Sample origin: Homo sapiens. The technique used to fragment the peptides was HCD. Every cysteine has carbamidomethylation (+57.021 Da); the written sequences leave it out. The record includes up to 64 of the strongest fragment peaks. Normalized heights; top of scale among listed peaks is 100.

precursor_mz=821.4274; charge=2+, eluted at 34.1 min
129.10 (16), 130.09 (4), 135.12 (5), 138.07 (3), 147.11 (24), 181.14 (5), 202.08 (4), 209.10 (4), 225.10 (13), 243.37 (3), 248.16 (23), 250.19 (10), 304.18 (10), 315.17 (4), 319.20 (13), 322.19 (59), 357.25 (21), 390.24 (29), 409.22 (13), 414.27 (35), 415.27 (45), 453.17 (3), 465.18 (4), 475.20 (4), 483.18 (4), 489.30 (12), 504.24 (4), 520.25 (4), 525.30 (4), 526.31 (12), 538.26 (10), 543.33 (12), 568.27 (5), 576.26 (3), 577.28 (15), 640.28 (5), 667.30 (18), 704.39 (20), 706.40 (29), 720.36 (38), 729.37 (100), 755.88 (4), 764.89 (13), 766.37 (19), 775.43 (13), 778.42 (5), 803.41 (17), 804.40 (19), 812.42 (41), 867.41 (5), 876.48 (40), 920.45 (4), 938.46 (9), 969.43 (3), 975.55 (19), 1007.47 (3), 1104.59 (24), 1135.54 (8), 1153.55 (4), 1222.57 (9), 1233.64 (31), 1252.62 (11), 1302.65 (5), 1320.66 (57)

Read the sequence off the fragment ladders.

The precursor at m/z 821.4274, charge 2+, has a neutral mass of 1640.840 Da.

We read the y series from the C-terminus, starting from water plus a proton (19.018):
y1 147.11: +128.09 = K
y2 248.16: +101.05 = T
y3 319.20: +71.04 = A
y4 390.24: +71.04 = A
y5 489.30: +99.06 = V
y7 704.39: +215.09 = maybe N + T, or Q + S; order not shown
y8 775.43: +71.04 = A
y9 876.48: +101.05 = T
y10 975.55: +99.07 = V
y11 1104.59: +129.04 = E
y12 1233.64: +129.05 = E
y13 1320.66: +87.02 = S
The whole peptide (MH+) lies 321.19 above the last y ion, matching an open gap

b ladder from the N-terminus, baseline proton = 1.007:
b(n) 322.19: +321.18 = an open gap
b(n) 409.22: +87.03 = S
b(n) 538.26: +129.04 = E
b(n) 667.30: +129.04 = E
b(n) 766.37: +99.07 = V
b(n) 867.41: +101.04 = T
b(n) 938.46: +71.05 = A
b(n) 1153.55: +215.09 = maybe N + T, or Q + S; order not shown
b(n) 1252.62: +99.07 = V

From these steps alone: <321.18>SEEVTA<215.09>VAATK.

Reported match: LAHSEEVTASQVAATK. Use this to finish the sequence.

LAH accounts for the 321.18 gap (calc. 321.180).
SQ accounts for the 215.09 gap (calc. 215.091).
Whole peptide: calculated 1640.837 Da, measured 1640.840.

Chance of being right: 99%
Fragment matches:
  129.10 y1-H2O
  130.09 y1-NH3
  147.11 y1
  209.10 AH internal
  225.10 HS internal
  248.16 y2
  304.18 b3-H2O
  315.17 SQV internal
  319.20 y3
  322.19 b3
  390.24 y4
  409.22 b4
  483.18 HSEE internal
  489.30 y5
  504.24 b10-H2O²⁺
  520.25 b5-H2O
  538.26 b5
  568.27 b11-H2O²⁺
  577.28 b11²⁺
  667.30 b6
  704.39 y7
  720.36 y14-H2O²⁺
  729.37 y14²⁺
  755.88 y15-H2O²⁺
  764.89 y15²⁺
  766.37 b7
  775.43 y8
  812.42 prec-H2O²⁺
  867.41 b8
  876.48 y9
  920.45 b9-H2O
  938.46 b9
  975.55 y10
  1007.47 b10-H2O
  1104.59 y11
  1135.54 b11-H2O
  1153.55 b11
  1233.64 y12
  1252.62 b12
  1302.65 y13-H2O
  1320.66 y13